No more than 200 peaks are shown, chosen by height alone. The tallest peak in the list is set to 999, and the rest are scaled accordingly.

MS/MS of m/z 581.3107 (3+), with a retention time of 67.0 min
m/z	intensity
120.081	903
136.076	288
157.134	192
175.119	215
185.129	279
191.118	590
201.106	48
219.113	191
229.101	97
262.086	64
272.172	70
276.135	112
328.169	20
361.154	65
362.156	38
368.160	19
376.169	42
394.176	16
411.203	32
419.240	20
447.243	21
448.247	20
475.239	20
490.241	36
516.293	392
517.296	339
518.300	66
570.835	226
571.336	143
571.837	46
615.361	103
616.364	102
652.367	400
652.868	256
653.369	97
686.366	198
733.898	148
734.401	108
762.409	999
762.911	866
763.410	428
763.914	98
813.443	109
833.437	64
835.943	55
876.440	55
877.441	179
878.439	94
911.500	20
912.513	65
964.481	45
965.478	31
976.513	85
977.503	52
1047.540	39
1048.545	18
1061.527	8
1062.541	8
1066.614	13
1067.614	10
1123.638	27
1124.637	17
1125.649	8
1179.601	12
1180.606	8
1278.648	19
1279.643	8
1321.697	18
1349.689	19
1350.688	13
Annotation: 175.12 is y1 +R, 570.84 is y10(2+), 652.37 is y11(2+) +Y, 733.90 is y12(2+) +Y, 762.41 is y13(2+) +G, 835.94 is y14(2+) +F, 219.11 is b2 +AF, 276.14 is b3 +G, 1066.61 is y9-NH3, 1123.64 is y10-NH3, 191.12 is a2, 368.16 is int. FGY, 120.08 is immonium F, 136.08 is immonium Y, 571.34 is y10(2+)+i, 571.84 is y10(2+)+2i, 652.87 is y11(2+)+i, 653.37 is y11(2+)+2i, 734.40 is y12(2+)+i, 762.91 is y13(2+)+i, 763.41 is y13(2+)+2i, 763.91 is y13(2+)+3i, 1067.61 is y9-NH3+i, 1124.64 is y10-NH3+i, 1125.65 is y10-NH3+2i
Suggested sequence: AFGYYGPLRSVWVAR 0.90
Calculated monoisotopic mass: 1740.9100 Da
Precursor error: +0.1 ppm
Matched intensity: 66%
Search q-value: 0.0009
Protein match: Serine/arginine-rich splicing factor 3 (Srsf3, P84104)
Position in protein: 29-43

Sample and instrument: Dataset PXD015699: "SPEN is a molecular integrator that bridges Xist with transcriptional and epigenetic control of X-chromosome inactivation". Biological source: Mus musculus. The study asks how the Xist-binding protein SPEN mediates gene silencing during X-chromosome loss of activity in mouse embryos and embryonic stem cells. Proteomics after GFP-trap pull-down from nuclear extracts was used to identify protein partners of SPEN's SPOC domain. Sample conditions: material: nuclear extract; extract: GFP-trap immunoprecipitate. The peptides result from digestion with trypsin. Acquisition: HCD on Q Exactive HF-X.